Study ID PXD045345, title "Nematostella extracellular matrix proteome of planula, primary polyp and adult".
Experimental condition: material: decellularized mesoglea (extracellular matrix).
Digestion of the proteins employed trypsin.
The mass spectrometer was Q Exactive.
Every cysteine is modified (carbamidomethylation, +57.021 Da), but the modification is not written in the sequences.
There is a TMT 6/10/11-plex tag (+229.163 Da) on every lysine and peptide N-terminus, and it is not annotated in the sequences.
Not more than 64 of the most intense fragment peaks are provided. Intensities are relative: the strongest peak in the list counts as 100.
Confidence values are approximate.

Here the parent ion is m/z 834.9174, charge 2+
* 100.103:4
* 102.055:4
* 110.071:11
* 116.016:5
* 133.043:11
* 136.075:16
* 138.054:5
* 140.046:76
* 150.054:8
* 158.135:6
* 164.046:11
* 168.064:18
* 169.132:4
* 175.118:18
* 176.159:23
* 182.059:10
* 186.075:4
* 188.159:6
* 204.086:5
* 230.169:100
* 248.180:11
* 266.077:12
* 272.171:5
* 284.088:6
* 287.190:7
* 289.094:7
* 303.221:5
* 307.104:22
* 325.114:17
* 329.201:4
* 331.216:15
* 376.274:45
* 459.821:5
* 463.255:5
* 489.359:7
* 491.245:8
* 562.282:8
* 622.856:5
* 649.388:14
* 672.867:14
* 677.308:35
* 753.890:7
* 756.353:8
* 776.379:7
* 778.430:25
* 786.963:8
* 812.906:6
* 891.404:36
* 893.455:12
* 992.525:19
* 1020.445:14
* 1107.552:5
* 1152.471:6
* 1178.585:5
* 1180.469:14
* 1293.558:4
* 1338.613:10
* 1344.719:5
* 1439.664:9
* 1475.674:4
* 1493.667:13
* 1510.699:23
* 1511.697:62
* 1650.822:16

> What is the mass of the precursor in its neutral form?
The calculation (m/z − 1.00728) × 2 returns 1667.820 Da.

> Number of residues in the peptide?
Residue count: 10.

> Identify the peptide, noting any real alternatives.
TCADVDECIK (99%)

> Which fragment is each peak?
376.274: y1, 489.359: y2, 649.388: y3, 778.430: y4, 893.455: y5, 992.525: y6, 1107.552: y7, 1178.585: y8, 1338.613: y9, 331.216: b1, 491.245: b2, 562.282: b3, 677.308: b4, 776.379: b5, 891.404: b6, 1020.445: b7, 1180.469: b8, 1293.558: b9, 303.221: a1, 463.255: a2, 102.055: imm. E, 133.043: imm. C(cam), 230.169: intact tag